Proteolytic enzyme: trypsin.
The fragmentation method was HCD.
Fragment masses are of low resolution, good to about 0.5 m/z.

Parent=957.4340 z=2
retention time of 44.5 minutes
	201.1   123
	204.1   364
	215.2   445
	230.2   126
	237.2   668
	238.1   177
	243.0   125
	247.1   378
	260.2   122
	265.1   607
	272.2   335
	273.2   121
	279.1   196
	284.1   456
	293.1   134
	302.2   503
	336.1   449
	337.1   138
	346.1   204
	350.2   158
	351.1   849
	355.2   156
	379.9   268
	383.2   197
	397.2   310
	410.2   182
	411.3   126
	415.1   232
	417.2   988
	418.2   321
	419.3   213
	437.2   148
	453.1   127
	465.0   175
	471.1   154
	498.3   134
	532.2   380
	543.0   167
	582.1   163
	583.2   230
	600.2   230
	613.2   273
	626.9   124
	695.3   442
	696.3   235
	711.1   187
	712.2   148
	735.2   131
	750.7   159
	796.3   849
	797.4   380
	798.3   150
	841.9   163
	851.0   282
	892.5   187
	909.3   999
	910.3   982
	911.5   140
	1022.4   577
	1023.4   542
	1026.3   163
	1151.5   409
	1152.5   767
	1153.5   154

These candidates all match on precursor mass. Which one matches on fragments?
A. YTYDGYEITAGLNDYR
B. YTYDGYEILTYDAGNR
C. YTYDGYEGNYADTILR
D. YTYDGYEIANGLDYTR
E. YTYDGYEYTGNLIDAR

Option B.

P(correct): 0.99
Ions assigned:
237.2	a2
247.1	b2-H2O
265.1	b2
346.1	y3
417.2	y4
418.2	y4 13C
532.2	y5
543.0	b4
582.1	b5-H2O
600.2	b5
695.3	y6
696.3	y6 13C
796.3	y7
797.4	y7 13C
892.5	y8-NH3 or b7
909.3	y8
1022.4	y9
1151.5	y10